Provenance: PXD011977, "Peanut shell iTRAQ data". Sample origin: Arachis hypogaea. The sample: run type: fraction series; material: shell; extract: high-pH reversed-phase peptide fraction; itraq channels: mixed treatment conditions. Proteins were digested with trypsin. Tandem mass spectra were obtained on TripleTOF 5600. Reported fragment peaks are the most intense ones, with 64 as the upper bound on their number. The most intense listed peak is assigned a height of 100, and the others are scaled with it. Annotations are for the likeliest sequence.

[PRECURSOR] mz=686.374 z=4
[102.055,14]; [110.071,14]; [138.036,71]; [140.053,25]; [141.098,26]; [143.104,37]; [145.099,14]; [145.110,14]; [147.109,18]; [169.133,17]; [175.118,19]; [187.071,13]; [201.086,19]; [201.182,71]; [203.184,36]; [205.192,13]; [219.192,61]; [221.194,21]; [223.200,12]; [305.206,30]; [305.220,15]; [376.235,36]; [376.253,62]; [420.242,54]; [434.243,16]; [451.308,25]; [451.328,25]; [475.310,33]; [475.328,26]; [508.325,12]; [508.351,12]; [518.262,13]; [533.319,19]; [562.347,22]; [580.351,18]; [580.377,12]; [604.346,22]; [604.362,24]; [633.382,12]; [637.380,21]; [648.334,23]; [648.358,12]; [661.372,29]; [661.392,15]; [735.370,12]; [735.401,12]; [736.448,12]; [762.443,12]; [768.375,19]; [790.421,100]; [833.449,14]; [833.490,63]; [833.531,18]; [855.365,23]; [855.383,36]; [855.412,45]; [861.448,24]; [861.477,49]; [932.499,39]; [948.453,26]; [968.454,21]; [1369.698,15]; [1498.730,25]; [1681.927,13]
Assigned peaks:
  637.380 y3 +EGK[+304.2054]
  736.448 y4 +V
  833.490 y5 +P
  1681.927 y10
  604.346 y11+++ +E
  376.253 b1 +[+304.2054]-A
  475.310 b2 +V
  604.362 b3 +E
  661.392 b4 +G
  790.421 b5 +E
  861.448 b6 +A
  932.499 b7 +A
  633.382 a4
  102.055 immonium E
Best candidate: [+304.2054]-AVEGEAAESEAEK[+304.2054]PVEGK[+304.2054]
Confidence: 98%
Modified residues: an iTRAQ 8-plex tag on the N-terminus, an iTRAQ 8-plex tag on K13 and an iTRAQ 8-plex tag on K18 | Elemental formula: C97[13C]21H196N29[15N]3O41 | Monoisotopic mass: 2741.4851 Da | Share of listed intensity explained: 27% | Bonds covered: 11 of 17